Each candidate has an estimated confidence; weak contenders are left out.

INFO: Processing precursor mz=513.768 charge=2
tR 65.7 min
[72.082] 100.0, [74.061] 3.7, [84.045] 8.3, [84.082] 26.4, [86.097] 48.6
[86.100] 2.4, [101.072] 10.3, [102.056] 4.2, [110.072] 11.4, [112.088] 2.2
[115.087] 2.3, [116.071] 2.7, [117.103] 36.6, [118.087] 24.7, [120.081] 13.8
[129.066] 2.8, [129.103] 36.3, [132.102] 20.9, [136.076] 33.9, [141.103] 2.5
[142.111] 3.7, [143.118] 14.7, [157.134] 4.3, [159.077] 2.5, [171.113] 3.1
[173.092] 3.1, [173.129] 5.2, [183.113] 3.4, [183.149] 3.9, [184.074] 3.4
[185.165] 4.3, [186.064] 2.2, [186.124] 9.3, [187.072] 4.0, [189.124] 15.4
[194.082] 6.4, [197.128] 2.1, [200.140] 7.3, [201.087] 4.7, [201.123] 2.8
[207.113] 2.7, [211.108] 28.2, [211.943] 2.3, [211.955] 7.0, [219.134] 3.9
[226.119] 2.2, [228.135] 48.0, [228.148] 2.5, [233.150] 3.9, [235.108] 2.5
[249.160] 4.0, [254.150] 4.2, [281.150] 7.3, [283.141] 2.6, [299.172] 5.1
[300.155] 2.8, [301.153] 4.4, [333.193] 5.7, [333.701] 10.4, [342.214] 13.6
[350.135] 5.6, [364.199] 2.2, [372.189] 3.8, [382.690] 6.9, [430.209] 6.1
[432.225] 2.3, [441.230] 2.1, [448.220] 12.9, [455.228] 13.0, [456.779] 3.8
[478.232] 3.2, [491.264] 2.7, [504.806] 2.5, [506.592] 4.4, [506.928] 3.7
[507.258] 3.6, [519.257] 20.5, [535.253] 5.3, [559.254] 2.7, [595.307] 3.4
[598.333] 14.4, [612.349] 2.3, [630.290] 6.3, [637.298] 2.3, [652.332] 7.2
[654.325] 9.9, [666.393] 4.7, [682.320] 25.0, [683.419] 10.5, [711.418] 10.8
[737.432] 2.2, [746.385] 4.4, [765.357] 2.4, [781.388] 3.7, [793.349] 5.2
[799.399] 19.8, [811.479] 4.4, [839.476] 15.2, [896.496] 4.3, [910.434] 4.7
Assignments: Imm-V (72.08), b2 (228.14), Imm-Y (136.08), b2-NH3 (211.11), Imm-K-NH3 (84.08), y1 (118.09), y7 (799.40), Imm-F (120.08), b8 2+ (455.23), int FGKD (448.22), Imm-Q (101.07), Imm-Q-NH3 (84.05), a2 (200.14), y2 (281.15), y6 (652.33), int FGK (333.19), int DAY (350.14), y8-NH3 (910.43), int GKD (301.15), b7 (746.39), int GKDA (372.19), y7-H2O (781.39), y5 (595.31), int KDAY (478.23), b4 (432.23)
Proposed peptides: {"VQFGKDAYV": "confident, 99%"}
Modifications: none | Formula: C48H71N11O14 | Calculated monoisotopic mass: 1025.5182 Da | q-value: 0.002 | Species: Homo sapiens | Stretches of unproven order: V1-Q2, K5-A7

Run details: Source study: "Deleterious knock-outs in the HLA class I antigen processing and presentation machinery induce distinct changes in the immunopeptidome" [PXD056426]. This one is from Homo sapiens. The study examines how knocking out single genes of the HLA class I antigen processing and presentation machinery (B2M, TAP1, TAP2, TAPBP, IRF2, PDIA3, ERAP1, GANAB, SPPL3, CANX, CALR) in isogenic HAP1 cells changes the presented immunopeptidome compared with wild type cells. Three biological replicates per clone were immunoprecipitated for HLA-I peptides and measured by DDA and DIA, alongside shotgun proteomics. Sample details: strain: HAP1; material: cultured cells; extract: HLA class I immunopeptides (W6/32 immunoprecipitation). Sample preparation did not include digestion with a protease. The spectra come from Q Exactive HF, and fragmentation was by HCD.